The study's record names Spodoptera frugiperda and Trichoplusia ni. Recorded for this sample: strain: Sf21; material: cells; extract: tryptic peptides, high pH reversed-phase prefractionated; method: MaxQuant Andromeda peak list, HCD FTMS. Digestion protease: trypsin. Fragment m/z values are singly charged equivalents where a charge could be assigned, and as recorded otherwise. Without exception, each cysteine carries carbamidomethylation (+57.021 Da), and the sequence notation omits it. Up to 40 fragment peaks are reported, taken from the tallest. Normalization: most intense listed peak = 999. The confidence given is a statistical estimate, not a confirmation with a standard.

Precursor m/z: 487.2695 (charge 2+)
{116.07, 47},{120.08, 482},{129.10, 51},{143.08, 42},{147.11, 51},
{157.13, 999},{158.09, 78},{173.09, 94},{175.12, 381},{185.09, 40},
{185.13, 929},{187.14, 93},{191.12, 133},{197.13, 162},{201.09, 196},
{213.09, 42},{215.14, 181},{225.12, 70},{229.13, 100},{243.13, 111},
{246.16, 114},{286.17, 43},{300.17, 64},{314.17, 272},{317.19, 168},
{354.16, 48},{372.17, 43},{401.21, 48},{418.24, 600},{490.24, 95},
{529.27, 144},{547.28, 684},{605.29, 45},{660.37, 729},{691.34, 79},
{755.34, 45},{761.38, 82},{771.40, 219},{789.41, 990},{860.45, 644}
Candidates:
1. LAELETAAR (99%)
Mods: none
Precursor mass error: +0.4 ppm
Explained intensity: 84%
Cleavages seen: 8 of 8
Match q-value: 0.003
What each peak is: 143.08 is AA internal; 157.13 is a2; 158.09 is y1-NH3; 173.09 is TA internal; 175.12 is y1; 185.13 is b2; 201.09 is AE internal; 215.14 is EL-CO internal; 225.12 is EL-H2O internal; 229.13 is y2-NH3; 243.13 is EL internal; 246.16 is y2; 286.17 is a3; 300.17 is y3-NH3; 314.17 is b3; 317.19 is y3; 372.17 is ELE internal; 401.21 is y4-NH3; 418.24 is y4; 529.27 is y5-H2O; 547.28 is y5; 660.37 is y6; 771.40 is y7-H2O; 789.41 is y7; 860.45 is y8